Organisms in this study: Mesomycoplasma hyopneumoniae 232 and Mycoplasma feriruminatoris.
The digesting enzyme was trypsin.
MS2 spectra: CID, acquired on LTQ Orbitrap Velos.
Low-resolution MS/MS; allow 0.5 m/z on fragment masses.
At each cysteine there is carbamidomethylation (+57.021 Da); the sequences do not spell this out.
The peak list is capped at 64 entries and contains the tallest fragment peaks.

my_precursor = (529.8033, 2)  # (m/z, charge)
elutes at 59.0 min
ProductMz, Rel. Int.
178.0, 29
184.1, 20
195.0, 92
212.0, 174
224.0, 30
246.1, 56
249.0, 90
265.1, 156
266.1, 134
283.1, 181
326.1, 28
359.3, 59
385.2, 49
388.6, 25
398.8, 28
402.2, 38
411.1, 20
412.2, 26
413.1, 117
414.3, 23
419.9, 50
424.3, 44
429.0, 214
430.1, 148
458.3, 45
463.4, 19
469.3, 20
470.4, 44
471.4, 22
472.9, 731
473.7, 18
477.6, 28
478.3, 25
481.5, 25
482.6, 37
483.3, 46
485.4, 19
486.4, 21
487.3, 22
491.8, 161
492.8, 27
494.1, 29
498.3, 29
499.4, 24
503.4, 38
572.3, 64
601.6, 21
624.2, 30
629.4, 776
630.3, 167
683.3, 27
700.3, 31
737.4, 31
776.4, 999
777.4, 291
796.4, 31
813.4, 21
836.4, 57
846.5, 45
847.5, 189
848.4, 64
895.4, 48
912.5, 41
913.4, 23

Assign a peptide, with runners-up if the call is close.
{"NPAFGNVIVK": 0.99}

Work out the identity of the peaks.
184.1 -> a2 | 195.0 -> b2-NH3 | 212.0 -> b2 | 246.1 -> y2 | 265.1 -> b3-H2O | 283.1 -> b3 | 359.3 -> y3 | 402.2 -> a4 | 412.2 -> b4-H2O | 413.1 -> b4-NH3 | 414.3 -> b4-NH3 13C | 424.3 -> y8(2+) | 458.3 -> y4 | 469.3 -> b5-H2O | 472.9 -> y9(2+) | 487.3 -> b5 | 572.3 -> y5 | 629.4 -> y6 | 630.3 -> y6 13C | 683.3 -> b7-NH3 | 700.3 -> b7 | 776.4 -> y7 | 777.4 -> y7 13C | 796.4 -> b8-NH3 | 813.4 -> b8 | 847.5 -> y8 | 848.4 -> y8 13C | 895.4 -> b9-NH3 | 912.5 -> b9 | 913.4 -> b9 13C

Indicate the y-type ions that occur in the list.
y2, y3, y4, y5, y6, y7, y8 and y9.

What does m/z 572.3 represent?
The ion y5 gives the peak at m/z 572.3; it corresponds to the last 5 residues (NVIVK), charge 1+.

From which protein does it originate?
DNA-directed RNA polymerase subunit beta' (rpoC, Q5ZZS2, Mesomycoplasma hyopneumoniae), residues 1325 to 1334.